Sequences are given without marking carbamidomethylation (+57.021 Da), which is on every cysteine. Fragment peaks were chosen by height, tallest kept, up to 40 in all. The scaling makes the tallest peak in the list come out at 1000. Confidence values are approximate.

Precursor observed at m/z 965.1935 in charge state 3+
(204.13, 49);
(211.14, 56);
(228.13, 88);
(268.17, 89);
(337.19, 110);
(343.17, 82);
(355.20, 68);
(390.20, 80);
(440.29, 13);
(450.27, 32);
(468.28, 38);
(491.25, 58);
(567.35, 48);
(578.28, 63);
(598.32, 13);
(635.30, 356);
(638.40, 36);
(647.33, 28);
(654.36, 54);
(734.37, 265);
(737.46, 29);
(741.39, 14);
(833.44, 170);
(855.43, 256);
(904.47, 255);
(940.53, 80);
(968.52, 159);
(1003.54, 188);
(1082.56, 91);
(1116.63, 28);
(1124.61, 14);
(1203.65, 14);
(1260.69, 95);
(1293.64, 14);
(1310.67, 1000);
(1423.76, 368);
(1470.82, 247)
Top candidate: ADRPTLSNINLDIPLGSLVAVVGSTGEGK (confident, 99%)
Precursor mass error: +1.0 ppm; Matched intensity: 93%; Bonds covered: 20 of 28; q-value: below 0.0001; Precursor neutral mass: 2892.559 Da; Order not shown by the fragments: A1-L6, P14-L15, G26-E27, G28-K29
Assignments:
204.13	y2
211.14	IP internal
228.13	NI internal
268.17	PLG internal
355.20	PLGS internal
390.20	y4
468.28	PLGSL internal
491.25	y5
567.35	PLGSLV internal
578.28	y6
598.32	b11++
635.30	y7
647.33	b12-NH3++
654.36	b6
734.37	y8
741.39	b7
833.44	y9
855.43	b8
904.47	y10
940.53	a9
968.52	b9
1003.54	y11
1082.56	b10
1116.63	y12
1203.65	y13
1260.69	y14
1293.64	b12-NH3
1310.67	b12
1423.76	b13
1470.82	y16

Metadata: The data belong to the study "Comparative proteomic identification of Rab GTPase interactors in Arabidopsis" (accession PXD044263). Biological source: Arabidopsis thaliana. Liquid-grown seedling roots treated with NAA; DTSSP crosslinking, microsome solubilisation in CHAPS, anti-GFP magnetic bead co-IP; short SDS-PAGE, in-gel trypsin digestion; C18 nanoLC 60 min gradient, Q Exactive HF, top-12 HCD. Conditions of this sample: strain: Col-0; material: roots; treatment: naphthyl acetic acid; dose: 5 µM; time: 3 days after treatment (17 days growth); medium: 0.3x Murashige and Skoog, 1% sucrose, liquid; extract: anti-GFP co-immunoprecipitation of crosslinked microsomes. Proteolysis: trypsin.